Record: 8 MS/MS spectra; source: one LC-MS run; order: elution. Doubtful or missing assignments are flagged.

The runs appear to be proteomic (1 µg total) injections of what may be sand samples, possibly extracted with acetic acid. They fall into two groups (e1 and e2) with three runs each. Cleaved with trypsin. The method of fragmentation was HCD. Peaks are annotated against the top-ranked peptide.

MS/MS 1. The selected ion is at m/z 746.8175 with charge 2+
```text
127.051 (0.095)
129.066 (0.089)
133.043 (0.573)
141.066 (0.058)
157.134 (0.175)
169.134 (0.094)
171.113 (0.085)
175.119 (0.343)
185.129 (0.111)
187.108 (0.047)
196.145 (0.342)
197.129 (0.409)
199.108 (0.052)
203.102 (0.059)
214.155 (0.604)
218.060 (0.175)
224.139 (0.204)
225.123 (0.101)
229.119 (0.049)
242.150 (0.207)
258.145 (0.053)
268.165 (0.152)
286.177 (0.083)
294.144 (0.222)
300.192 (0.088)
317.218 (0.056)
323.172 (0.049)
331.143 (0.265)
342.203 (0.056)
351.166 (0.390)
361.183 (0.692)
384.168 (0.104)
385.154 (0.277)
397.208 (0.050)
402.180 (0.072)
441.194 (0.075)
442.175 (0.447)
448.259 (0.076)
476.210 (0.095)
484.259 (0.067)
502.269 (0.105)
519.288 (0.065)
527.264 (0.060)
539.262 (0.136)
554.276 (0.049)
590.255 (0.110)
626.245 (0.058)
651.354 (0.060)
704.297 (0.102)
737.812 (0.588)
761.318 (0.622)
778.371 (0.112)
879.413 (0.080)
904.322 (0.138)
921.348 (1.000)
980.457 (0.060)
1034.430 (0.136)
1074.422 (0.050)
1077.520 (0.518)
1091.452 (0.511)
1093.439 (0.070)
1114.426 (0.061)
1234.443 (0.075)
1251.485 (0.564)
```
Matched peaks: y_1+ +R (175.119); y_3+ +GE (361.183); y_4+ +D (476.210); y_5+ +N (590.255); y_6+ +N (704.297); y_7+ +G (761.318); y_8+ +C(cam) (921.348); y_9+ +L (1034.430); y_10+ +G (1091.452); y_11+ +C(cam) (1251.485); y_11++ (626.245); b_2+ +QL (242.150); b_3+ +C(cam) (402.180); y_8-NH3+ (904.322); y_10-NH3+ (1074.422); b_2-H2O+ (224.139); b_2-NH3+ (225.123); b_3-H2O+ (384.168); b_3-NH3+ (385.154); b_4-H2O+ (441.194); b_4-NH3+ (442.175); b_5-H2O+ (554.276); a_2+ (214.155); precursor-H2O++ (737.812); int(GL) (171.113); int(C(cam)G) (218.060); int(LC(cam)G) (331.143); immonium C(cam) (133.043)
Call: QLC(cam)GLC(cam)GNNDGER
Assignment confidence: 99%

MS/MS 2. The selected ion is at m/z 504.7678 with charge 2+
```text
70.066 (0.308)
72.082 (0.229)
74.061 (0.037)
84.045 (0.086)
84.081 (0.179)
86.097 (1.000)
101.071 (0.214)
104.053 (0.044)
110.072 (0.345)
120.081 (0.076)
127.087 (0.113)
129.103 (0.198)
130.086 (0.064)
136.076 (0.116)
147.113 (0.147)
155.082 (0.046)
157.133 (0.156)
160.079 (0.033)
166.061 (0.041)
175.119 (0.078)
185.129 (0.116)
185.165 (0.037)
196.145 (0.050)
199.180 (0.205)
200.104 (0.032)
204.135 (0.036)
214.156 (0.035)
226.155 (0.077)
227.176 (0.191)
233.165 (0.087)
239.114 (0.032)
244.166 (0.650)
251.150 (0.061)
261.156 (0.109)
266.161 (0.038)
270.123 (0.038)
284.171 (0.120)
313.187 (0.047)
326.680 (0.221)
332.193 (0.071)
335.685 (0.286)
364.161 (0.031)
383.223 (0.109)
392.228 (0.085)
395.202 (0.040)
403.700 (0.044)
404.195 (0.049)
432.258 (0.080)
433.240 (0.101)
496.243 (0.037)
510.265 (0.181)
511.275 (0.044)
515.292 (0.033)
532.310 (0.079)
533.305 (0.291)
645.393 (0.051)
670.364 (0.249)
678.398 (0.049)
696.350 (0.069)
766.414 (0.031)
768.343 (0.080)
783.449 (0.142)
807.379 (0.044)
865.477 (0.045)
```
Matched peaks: y_1+ +K (147.113); y_2+ +H (284.171); y_4+ +PE (510.265); y_5+ +W (696.350); b_2+ +LA (185.129); b_3+ +Q (313.187); y_1-H2O+ (129.103); y_1-NH3+ (130.086); y_2-H2O+ (266.161); y_3-H2O+ (395.202); y_6-NH3+ (807.379); y_6-H2O++ (403.700); y_6-NH3++ (404.195); a_2+ (157.133); int(PEH) (364.161); immonium P (70.066); immonium E-H2O (84.045); immonium K-NH3 (84.081); immonium L/I (86.097); immonium Q (101.071); immonium H (110.072)
Call: LAQWPEHK
Assignment confidence: 70%

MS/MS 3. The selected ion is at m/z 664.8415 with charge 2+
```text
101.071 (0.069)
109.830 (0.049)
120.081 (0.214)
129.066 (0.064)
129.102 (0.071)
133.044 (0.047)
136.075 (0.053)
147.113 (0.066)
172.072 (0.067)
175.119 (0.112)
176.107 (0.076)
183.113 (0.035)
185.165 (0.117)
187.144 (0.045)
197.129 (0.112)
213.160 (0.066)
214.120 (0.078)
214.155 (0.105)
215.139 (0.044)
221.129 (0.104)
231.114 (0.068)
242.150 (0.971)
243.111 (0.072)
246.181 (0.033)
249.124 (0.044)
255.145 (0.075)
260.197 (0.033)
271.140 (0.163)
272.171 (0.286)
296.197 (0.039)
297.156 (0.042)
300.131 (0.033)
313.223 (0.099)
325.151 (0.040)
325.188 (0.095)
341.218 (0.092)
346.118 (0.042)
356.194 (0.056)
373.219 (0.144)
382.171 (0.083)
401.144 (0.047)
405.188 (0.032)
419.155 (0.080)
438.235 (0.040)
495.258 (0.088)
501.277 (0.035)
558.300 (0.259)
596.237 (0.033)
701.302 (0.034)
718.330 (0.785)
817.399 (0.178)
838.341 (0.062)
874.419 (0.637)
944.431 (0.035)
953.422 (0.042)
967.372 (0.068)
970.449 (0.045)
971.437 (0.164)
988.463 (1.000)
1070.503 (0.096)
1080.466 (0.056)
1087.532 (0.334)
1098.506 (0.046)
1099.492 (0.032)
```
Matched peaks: y_1+ +R (175.119); y_2+ +P (272.171); y_3+ +T (373.219); y_4+ +Q (501.277); y_5+ +G (558.300); y_6+ +C(cam) (718.330); y_7+ +V (817.399); y_8+ +G (874.419); y_9+ +N (988.463); y_10+ +V (1087.532); b_2+ +GA (129.066); b_3+ +I (242.150); b_4+ +V (341.218); y_2-NH3+ (255.145); y_3-NH3+ (356.194); y_6-NH3+ (701.302); y_9-H2O+ (970.449); y_9-NH3+ (971.437); y_10-NH3+ (1070.503); b_5-NH3+ (438.235); b_6-NH3+ (495.258); a_2+ (101.071); a_3+ (214.155); a_4+ (313.223); int(NG) (172.072); int(IV-CO) (185.165); int(IV) (213.160); int(VN) (214.120); int(VNG) (271.140); int(C(cam)GQ) (346.118); immonium C(cam) (133.044)
Call: GAIVNGVC(cam)GQTPR
Assignment confidence: 99%

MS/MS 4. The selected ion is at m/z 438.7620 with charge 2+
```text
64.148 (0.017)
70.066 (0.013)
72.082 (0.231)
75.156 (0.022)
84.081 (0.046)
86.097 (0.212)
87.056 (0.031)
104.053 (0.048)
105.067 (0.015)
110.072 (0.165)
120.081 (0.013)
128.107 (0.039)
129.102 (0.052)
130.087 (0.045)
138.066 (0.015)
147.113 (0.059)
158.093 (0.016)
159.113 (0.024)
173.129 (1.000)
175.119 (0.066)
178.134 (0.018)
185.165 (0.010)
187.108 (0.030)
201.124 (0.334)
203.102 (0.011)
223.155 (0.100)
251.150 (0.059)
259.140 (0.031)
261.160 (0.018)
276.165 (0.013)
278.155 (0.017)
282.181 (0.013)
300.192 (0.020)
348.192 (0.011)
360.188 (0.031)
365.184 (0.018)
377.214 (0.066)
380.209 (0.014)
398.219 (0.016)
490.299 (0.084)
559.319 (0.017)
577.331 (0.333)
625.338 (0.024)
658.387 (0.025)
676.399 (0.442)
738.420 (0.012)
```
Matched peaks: y_1+ +R (175.119); y_2+ +T (276.165); y_3+ +T (377.214); y_4+ +L (490.299); y_5+ +S (577.331); y_6+ +V (676.399); b_2+ +SI (201.124); b_3+ +V (300.192); y_1-NH3+ (158.093); y_2-NH3+ (259.140); y_3-NH3+ (360.188); y_5-H2O+ (559.319); y_6-H2O+ (658.387); b_3-H2O+ (282.181); a_2+ (173.129); int(VS-CO) (159.113); int(VS) (187.108); int(TT) (203.102); immonium V (72.082); immonium L/I (86.097)
Call: SIVSLTTR
Assignment confidence: 99%

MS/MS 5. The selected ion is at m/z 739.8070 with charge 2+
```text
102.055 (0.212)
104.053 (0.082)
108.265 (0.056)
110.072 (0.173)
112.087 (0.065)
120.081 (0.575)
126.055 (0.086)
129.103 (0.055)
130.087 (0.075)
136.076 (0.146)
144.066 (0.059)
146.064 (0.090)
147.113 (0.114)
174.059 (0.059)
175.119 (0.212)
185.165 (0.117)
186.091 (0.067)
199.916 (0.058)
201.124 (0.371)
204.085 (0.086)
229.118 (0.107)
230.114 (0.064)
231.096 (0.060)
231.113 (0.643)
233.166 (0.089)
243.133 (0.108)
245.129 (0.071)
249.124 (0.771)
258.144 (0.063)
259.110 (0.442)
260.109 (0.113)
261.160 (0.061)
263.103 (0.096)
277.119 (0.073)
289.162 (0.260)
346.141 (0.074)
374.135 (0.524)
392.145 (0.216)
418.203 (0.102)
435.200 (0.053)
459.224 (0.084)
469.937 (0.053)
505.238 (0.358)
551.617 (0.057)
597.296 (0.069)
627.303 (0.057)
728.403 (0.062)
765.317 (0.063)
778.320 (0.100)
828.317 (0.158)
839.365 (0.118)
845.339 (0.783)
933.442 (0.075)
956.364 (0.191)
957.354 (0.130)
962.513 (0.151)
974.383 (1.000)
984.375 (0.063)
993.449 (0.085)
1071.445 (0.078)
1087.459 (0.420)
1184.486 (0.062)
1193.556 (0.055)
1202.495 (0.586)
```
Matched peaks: y_1+ +R (175.119); y_2+ +N (289.162); y_3+ +E (418.203); y_9+ (1087.459); y_10+ +D (1202.495); b_2+ +EF (277.119); b_3+ +D (392.145); b_4+ +L (505.238); b_7+ +EN(-nh3)N (845.339); b_8+ +E (974.383); y_10-H2O+ (1184.486); b_2-H2O+ (259.110); b_3-H2O+ (374.135); b_7-NH3+ (828.317); b_8-H2O+ (956.364); b_8-NH3+ (957.354); a_1+ (102.055); a_2+ (249.124); int(DL-CO) (201.124); int(DL) (229.118); int(LE) (243.133); int(FD) (263.103); immonium R-NH3 (112.087); immonium F (120.081)
Call: EFDLEN(-nh3)NESENR
Assignment confidence: 35%
Competing matches: EFDLENN(-nh3)ESENR 35%

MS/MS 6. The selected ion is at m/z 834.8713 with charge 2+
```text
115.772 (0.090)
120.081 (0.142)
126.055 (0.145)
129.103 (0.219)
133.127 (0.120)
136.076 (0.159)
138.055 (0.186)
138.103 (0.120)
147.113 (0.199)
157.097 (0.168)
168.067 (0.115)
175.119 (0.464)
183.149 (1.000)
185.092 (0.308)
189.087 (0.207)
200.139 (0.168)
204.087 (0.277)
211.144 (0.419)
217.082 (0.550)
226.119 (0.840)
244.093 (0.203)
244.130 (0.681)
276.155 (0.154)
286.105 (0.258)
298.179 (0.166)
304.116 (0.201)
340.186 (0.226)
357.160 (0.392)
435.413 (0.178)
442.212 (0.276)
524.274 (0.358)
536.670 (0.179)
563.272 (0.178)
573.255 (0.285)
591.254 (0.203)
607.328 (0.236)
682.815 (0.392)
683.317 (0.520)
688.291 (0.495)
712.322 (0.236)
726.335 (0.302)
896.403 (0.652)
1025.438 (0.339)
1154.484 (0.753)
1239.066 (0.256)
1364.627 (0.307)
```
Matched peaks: y_1+ +K (147.113); y_2+ +E (276.155); y_4+ +TF (524.274); y_8+ (896.403); y_9+ +E (1025.438); y_10+ +E (1154.484); y_12+ +PI (1364.627); y_12++ (682.815); y_13++ +S (726.335); b_2+ +SE (217.082); b_3+ +S (304.116); y_1-H2O+ (129.103); b_3-H2O+ (286.105); a_2+ (189.087); int(GEG) (244.093); int(SPI) (298.179); int(PIE) (340.186); immonium F (120.081); y_12++ M+1 (683.317)
Call: SESPIEEGEGETFEK selected as M+1
Assignment confidence: 99%

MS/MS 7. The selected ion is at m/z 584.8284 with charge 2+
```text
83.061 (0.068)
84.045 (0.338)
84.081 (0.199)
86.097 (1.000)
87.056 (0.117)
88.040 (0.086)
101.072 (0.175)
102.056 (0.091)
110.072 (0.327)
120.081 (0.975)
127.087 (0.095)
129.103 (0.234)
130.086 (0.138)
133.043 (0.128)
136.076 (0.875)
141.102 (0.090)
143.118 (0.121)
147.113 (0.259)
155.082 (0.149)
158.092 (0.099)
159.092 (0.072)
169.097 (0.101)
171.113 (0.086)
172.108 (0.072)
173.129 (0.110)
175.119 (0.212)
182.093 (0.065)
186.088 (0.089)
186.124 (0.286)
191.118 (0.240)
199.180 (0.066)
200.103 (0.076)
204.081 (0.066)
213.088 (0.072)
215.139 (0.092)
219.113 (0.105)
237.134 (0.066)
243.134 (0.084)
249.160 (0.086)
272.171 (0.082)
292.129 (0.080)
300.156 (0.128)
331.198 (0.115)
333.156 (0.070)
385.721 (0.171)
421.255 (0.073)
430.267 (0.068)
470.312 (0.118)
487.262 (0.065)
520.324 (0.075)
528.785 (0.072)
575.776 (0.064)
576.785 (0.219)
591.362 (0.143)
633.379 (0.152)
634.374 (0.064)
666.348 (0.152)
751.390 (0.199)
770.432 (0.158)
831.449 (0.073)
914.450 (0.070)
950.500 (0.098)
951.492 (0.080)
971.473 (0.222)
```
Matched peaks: y_1+ +R (175.119); y_2+ +P (272.171); y_4+ +VV (470.312); y_5+ +Y (633.379); y_6+ +H (770.432); y_6++ (385.721); b_2+ +IE (243.134); b_3+ +G (300.156); y_1-NH3+ (158.092); a_2+ (215.139); immonium E-H2O (84.045); immonium L/I (86.097); immonium E (102.056); immonium H (110.072); immonium Y (136.076)
Call: IEGVHYVVPR
Assignment confidence: 90%

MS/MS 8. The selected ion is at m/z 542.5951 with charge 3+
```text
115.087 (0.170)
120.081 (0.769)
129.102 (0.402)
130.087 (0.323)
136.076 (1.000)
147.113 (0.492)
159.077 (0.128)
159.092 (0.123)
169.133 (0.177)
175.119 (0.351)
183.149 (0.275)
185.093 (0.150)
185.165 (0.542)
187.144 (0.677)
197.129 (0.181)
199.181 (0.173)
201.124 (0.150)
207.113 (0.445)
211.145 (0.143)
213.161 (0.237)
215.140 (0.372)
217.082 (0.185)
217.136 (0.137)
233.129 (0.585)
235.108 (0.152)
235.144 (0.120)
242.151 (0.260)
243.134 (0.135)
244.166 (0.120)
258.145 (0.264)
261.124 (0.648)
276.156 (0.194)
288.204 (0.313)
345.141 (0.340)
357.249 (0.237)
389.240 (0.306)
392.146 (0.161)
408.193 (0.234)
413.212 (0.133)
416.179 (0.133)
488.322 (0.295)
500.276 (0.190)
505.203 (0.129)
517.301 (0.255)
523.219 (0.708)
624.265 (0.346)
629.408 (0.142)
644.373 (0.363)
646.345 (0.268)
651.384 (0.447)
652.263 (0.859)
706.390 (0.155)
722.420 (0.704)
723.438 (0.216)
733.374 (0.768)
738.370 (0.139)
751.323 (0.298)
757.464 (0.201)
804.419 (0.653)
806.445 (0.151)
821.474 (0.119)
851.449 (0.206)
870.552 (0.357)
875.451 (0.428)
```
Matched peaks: y_1+ +K (147.113); y_2+ +E (276.156); y_3+ +L (389.240); y_4+ +Q (517.301); y_5+ +E (646.345); y_6+ +S (733.374); y_7+ +A (804.419); y_8+ +A (875.451); b_2+ +PY (261.124); b_3+ +F (408.193); b_4+ +D (523.219); b_5+ +E (652.263); y_1-H2O+ (129.102); y_1-NH3+ (130.087); y_2-H2O+ (258.145); y_4-NH3+ (500.276); a_2+ (233.129); a_5+ (624.265); int(AS) (159.077); int(LE-CO) (215.140); int(SE) (217.082); int(QL) (242.151); int(LE) (243.134); int(SEQ) (345.141); int(FDE) (392.146); int(ASEQ) (416.179); immonium F (120.081); immonium Y (136.076)
Call: PYFDEVAASEQLEK
Assignment confidence: 99%